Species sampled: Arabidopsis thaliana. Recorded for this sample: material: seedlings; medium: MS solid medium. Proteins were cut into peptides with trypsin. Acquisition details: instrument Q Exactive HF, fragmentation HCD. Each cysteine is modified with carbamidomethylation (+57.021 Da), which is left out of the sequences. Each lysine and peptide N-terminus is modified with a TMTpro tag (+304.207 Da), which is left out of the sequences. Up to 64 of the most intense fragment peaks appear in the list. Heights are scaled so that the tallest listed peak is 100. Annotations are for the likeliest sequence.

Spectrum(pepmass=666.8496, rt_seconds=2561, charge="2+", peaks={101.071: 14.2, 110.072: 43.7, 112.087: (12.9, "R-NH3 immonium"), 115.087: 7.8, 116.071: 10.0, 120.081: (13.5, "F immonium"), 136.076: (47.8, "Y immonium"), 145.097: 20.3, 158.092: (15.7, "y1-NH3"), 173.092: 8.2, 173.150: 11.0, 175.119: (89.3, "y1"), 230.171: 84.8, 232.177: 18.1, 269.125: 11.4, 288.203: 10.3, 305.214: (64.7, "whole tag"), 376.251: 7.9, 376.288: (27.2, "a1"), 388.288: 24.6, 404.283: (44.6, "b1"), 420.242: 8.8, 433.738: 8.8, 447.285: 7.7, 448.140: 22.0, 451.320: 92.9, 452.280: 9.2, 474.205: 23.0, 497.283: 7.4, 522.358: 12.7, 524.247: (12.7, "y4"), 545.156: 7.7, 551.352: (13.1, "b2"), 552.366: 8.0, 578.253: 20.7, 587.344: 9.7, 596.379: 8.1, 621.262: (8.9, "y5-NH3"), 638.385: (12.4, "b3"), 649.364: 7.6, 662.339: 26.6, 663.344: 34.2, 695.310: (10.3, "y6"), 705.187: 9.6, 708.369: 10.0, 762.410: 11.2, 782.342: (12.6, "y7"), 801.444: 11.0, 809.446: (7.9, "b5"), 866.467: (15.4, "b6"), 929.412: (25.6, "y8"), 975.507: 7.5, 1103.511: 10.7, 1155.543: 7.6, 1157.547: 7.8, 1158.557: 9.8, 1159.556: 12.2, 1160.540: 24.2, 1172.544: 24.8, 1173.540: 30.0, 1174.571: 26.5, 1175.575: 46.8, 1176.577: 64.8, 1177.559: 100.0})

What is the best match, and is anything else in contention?
VFSGNGYER, 0.99